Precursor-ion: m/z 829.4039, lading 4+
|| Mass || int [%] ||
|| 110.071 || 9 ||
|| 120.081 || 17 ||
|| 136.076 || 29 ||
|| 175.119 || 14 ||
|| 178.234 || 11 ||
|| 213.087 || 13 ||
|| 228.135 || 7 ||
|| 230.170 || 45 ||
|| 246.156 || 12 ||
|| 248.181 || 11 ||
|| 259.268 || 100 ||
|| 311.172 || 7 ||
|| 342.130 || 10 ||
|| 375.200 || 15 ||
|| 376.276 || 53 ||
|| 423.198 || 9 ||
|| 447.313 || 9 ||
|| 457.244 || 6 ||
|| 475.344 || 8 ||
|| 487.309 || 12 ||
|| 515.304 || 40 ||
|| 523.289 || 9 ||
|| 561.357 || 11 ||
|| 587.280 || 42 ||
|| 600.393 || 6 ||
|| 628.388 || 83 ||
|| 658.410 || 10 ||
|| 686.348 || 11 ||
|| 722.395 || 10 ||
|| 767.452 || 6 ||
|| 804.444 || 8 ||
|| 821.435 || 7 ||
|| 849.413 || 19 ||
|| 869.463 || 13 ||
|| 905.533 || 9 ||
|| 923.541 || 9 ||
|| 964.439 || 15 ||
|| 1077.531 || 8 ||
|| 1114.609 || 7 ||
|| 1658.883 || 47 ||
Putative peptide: (+229.16)-EGVIPPTINIQTPDEEC(+57.02)DLDYVPDEAR
Conf.: good, 90%
Formula: C140[13C]4H225N34[15N]O52S; Theoretical neutral mass: 3313.5863 Da; Error: +0.1 ppm; Backbone bonds with an ion: 11 of 26; From protein: 3-oxoacyl-[acyl-carrier-protein] synthase 2 (fabF, O34340); Position in protein: 359-385; Protein's organism: Bacillus subtilis
Fragment annotation: 136.076 = imm Y; 175.119 = y1; 213.087 = int PD; 228.135 = int IN; 230.170 = whole tag; 246.156 = y2; 342.130 = int PDE; 375.200 = y3; 457.244 = int NIQT; 487.309 = a3; 515.304 = b3; 523.289 = int PPTIN; 587.280 = y5; 600.393 = a4; 628.388 = b4; 686.348 = y6; 849.413 = y7; 905.533 = b7-H2O; 923.541 = b7; 964.439 = y8; 1077.531 = y9

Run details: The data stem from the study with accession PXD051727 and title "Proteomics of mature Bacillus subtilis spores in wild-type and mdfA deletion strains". This sample is of Bacillus subtilis PY79 origin. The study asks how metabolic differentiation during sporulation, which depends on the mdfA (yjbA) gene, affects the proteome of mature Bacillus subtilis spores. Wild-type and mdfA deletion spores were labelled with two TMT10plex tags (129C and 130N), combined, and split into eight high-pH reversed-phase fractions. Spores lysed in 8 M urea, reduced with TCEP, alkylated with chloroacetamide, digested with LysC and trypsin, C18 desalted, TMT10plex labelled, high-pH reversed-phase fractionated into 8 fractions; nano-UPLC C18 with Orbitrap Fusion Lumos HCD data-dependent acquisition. The sample: strain: PY79; material: mature spores; extract: high pH reversed-phase peptide fraction; fraction: 2. The protein sample was treated with trypsin for digestion.